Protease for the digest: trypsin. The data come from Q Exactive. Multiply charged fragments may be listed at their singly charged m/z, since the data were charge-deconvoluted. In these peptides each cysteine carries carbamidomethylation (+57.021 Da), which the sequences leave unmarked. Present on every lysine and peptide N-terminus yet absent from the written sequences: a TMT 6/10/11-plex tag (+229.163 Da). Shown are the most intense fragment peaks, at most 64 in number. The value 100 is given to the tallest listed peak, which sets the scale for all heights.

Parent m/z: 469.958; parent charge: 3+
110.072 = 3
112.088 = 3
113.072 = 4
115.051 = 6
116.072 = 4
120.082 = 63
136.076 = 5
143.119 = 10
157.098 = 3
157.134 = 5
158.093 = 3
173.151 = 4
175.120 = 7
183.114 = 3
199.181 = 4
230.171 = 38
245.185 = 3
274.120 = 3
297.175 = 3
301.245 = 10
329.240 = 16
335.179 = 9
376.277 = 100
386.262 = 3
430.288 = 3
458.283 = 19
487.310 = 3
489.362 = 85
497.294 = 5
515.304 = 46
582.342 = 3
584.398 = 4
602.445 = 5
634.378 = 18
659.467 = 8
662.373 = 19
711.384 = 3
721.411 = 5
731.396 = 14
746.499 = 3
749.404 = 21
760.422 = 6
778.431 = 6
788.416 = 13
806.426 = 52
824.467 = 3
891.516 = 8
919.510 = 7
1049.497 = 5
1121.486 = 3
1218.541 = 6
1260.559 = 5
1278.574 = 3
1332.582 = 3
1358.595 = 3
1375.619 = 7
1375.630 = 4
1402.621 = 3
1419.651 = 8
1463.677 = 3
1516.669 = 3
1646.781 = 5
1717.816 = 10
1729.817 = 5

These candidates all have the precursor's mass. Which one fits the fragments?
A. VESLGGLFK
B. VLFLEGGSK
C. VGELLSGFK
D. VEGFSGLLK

Option: D; peptide: VEGFSGLLK. b and y ions matched in the spectrum: 3 for A, 2 for B, 4 for C and 13 for D.

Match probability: 99%
Ions assigned: y1 +K (376.277), y2 +L (489.362), y2++ (245.185), y3 +L (602.445), y4 +G (659.467), y5 +S (746.499), b1 +V (329.240), b2 +E (458.283), b3 +G (515.304), b4 +F (662.373), b5 +S (749.404), b6 +G (806.426), b7 +L (919.510), b3-H2O (497.294), b5-H2O (731.396), b6-H2O (788.416), a1 (301.245), a2 (430.288), a3 (487.310), a4 (634.378), a5 (721.411), a6 (778.431), a7 (891.516), immonium F (120.082), whole tag (230.171)